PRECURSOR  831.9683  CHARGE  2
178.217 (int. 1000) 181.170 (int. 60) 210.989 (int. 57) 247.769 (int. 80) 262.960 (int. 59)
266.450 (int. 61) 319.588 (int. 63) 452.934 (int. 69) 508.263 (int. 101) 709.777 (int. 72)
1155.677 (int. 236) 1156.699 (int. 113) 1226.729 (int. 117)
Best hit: HGK[GG]APILIATDVASR
Confidence in the match: 60%
Precursor neutral mass: 1661.922 Da
Marked peaks:
b4 508.263
y11 1155.677
y12 1226.729

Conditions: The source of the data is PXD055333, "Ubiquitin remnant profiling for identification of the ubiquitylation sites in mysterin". The analysed material came from Homo sapiens. Cleaved with trypsin. Data were collected with HCD fragmentation on Orbitrap Fusion Lumos.